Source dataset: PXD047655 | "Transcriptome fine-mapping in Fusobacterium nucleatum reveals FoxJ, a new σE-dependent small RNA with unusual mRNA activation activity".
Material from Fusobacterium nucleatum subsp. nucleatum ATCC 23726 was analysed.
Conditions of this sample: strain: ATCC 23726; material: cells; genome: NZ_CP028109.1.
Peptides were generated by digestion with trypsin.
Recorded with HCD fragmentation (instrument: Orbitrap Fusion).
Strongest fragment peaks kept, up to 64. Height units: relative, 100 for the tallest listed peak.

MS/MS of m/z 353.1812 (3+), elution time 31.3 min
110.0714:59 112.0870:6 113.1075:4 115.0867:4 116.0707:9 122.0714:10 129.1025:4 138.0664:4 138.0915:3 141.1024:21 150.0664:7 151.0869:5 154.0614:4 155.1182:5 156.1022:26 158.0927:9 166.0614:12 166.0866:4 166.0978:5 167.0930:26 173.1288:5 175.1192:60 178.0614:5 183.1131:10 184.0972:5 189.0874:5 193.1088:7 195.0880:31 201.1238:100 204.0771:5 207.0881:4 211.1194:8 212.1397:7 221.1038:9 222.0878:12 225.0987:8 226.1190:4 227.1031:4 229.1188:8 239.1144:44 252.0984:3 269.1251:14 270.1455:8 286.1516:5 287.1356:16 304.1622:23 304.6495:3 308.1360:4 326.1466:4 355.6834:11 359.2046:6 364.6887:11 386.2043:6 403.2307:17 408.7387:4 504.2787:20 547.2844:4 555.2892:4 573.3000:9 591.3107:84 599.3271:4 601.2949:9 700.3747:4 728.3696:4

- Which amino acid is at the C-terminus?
  Residue: arginine (R).

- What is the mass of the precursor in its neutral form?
  1056.522 Da, obtained as 3 × (m/z − 1.00728).

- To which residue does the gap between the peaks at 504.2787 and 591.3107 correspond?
  The gap is 87.0320, which matches serine (S), residue mass 87.0320.

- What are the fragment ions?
  175.12 [y1 +R]; 304.16 [y2 +E]; 403.23 [y3 +V]; 504.28 [y4 +T]; 591.31 [y5 +S]; 728.37 [y6 +H]; 364.69 [y6++]; 229.12 [b2 +DI]; 158.09 [y1-NH3]; 286.15 [y2-H2O]; 287.14 [y2-NH3]; 386.20 [y3-NH3]; 573.30 [y5-H2O]; 355.68 [y6-H2O++]; 201.12 [a2]; 189.09 [internal-ST]; 207.09 [internal-HS-H2O]; 211.12 [internal-TH-CO]; 221.10 [internal-TH-H2O]; 225.10 [internal-HS]; 239.11 [internal-TH]; 308.14 [internal-THS-H2O]; 326.15 [internal-THS]; 110.07 [immonium H]; 112.09 [immonium R-NH3]

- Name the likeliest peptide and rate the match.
  DITHSTVER
Confidence: confident, 99%

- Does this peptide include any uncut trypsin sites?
  The peptide contains none.